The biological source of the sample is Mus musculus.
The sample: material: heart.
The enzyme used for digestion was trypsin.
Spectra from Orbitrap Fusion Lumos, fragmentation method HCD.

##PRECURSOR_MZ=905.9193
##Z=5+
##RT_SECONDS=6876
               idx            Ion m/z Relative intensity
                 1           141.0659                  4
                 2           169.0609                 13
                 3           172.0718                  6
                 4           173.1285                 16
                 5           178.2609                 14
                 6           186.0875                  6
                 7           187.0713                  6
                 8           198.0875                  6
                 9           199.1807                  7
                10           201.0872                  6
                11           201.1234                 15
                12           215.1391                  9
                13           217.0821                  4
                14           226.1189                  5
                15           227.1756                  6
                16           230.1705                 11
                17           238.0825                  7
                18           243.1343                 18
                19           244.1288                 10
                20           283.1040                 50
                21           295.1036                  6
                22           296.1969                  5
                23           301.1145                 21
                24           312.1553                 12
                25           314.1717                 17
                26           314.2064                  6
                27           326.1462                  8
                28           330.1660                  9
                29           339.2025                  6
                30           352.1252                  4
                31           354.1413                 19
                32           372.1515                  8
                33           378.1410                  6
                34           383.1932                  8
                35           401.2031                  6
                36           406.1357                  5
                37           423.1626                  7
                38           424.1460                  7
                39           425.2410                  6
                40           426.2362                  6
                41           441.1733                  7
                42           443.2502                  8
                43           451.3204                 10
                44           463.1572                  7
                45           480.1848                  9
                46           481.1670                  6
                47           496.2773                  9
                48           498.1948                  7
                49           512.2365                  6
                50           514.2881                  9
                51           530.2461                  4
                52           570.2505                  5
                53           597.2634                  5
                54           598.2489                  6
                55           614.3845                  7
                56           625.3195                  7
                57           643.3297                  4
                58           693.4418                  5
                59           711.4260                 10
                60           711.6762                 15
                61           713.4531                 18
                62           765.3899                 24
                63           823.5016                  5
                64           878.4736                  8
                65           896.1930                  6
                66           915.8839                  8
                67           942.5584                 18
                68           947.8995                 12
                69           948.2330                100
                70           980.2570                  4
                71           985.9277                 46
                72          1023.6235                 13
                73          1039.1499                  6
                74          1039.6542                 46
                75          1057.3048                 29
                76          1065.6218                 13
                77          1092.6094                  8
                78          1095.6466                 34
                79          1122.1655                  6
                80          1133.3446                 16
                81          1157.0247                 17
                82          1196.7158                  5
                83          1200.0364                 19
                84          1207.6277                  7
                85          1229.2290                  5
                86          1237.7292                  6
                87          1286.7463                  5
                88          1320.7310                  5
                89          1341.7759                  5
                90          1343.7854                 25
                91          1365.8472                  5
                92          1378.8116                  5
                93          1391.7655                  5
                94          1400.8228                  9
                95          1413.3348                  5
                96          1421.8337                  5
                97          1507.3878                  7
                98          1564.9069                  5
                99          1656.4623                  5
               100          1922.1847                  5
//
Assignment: EGNASGVSLLEALDTILPPTRPTDK(+304.21)PLRLPLQDVYK(+304.21)
Confidence: confident
PTMs: a TMTpro tag on K25 and a TMTpro tag on K36
Calculated monoisotopic mass: 4524.5453 Da
Error: +3.3 ppm
Share of listed intensity explained: 64%
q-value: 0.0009
Protein: Elongation factor 1-alpha 2 (Eef1a2, P62631)
Protein's organism: Mus musculus
Precursor neutral mass: 4524.560 Da
Residues the ladder does not order: E1-G2, S5-L9, P19-D24, P26-D33
Assigned peaks: {"169.06": "b2-H2O", "172.07": "int. GN", "173.13": "int. SL-CO", "186.09": "int. NA", "187.07": "b2", "199.18": "int. LL-CO", "201.09": "int. EA", "201.12": "int. SL", "215.14": "int. TI", "217.08": "int. DT", "226.12": "int. SGV-H2O", "227.18": "int. LL", "243.13": "int. LE", "244.13": "int. SGV", "283.10": "b3-H2O", "296.20": "int. SLL-H2O", "301.11": "b3", "312.16": "int. LDT-H2O", "314.17": "int. LEA", "314.21": "int. SLL", "330.17": "int. LDT", "339.20": "int. PLQ", "354.14": "b4-H2O", "372.15": "b4", "401.20": "int. ALDT", "441.17": "b5-H2O", "443.25": "int. SLLE", "451.32": "y1", "498.19": "b6-H2O", "597.26": "b7-H2O", "598.25": "b7-NH3", "614.38": "y2", "693.44": "y12+++", "713.45": "y3", "823.50": "y11++", "915.88": "y18+++", "948.23": "y19+++", "985.93": "y20+++", "1023.62": "y21+++", "1039.65": "y12++", "1057.30": "y22+++", "1095.65": "y23+++", "1133.34": "y24+++", "1157.02": "y25+++", "1200.04": "y26+++", "1237.73": "y27+++", "1413.33": "y19-NH3++", "1421.83": "y19++"}